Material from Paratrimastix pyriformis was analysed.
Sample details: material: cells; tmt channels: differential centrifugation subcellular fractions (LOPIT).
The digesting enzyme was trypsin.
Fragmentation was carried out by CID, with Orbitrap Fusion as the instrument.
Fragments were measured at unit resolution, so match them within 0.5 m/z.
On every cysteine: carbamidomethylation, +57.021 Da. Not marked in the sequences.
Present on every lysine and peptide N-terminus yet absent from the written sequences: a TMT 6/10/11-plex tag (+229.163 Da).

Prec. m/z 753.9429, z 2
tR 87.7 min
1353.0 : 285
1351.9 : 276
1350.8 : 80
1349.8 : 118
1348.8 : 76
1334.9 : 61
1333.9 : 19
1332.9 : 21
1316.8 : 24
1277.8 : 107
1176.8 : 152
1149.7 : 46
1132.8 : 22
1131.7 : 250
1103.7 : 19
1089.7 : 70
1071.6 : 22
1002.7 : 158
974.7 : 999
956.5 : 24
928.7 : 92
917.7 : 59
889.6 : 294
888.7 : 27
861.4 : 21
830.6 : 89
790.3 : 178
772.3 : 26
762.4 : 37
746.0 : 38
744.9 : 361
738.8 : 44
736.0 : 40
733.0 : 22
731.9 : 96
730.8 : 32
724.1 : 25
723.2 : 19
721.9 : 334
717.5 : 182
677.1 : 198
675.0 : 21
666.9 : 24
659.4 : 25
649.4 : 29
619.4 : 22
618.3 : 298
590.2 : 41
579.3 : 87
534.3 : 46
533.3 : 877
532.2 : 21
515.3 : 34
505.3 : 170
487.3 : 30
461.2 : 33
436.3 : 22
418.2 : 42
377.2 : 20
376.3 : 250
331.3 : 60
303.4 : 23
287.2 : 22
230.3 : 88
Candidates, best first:
1. TSDGSLVLEK	firm
Chemical formula: C60[13C]8H117N13[15N]2O22; Explained intensity: 67%; Taxon: Paratrimastix pyriformis; Precursor neutral mass: 1505.871 Da; Order taken from the database: none
What each peak is:
a1 303.4
b1 331.3
y1 376.3
y1 13C 377.2
b2 418.2
y2-18 487.3
y2 or a3 505.3
b3-18 515.3
b3 533.3
b3 13C 534.3
b4 590.2
y3 618.3
y3 13C 619.4
a5 649.4
b5-18 659.4
y4 717.5
p-18^2+ 744.9
a6 762.4
b6-18 772.3
b6 790.3
y5 830.6
b7 889.6
y6 917.7
y7-18 956.5
y7 974.7
b8 1002.7
y8-18 1071.6
y8 1089.7
a9 1103.7
b9 1131.7
b9 13C 1132.8
y9 1176.8